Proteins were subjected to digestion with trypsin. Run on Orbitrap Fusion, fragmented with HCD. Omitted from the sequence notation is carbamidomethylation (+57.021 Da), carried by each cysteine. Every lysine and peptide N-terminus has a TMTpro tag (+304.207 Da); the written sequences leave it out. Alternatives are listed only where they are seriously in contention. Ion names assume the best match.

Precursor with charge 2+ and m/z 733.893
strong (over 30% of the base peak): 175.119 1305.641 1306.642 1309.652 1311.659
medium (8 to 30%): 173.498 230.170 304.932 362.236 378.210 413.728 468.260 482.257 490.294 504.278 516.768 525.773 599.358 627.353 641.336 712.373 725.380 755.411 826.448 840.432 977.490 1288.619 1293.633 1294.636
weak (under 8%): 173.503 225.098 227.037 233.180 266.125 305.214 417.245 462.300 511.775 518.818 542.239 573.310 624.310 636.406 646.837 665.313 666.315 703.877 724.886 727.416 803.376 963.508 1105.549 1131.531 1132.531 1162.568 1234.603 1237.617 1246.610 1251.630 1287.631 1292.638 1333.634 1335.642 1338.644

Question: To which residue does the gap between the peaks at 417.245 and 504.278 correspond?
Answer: The interval measures 87.033 and matches serine (S), residue mass 87.032.

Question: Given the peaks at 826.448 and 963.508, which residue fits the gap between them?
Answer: Gap of 137.060 observed, consistent with residue mass 137.059 for histidine (H).

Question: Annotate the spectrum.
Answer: {"y1": 175.119, "y3": 417.245, "y4": 504.278, "y5": 641.336, "y6": 712.373, "y7": 840.432, "y8": 977.490, "y9": 1105.549, "b1": 362.236, "b2": 490.294, "b3": 627.353, "b4": 755.411, "b5": 826.448, "b5^2": 413.728, "b6": 963.508, "b6^2": 482.257, "b7^2": 525.773, "b9^2": 646.837, "y5-NH3": 624.310, "b7-H2O^2": 516.768, "b8-H2O^2": 573.310, "a2": 462.300, "a3": 599.358, "a4": 727.416, "p-H2O^2": 724.886, "p-NH3^2": 725.380, "cleaved tag": 305.214}

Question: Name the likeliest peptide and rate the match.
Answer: GQHQAHSLER (almost certain)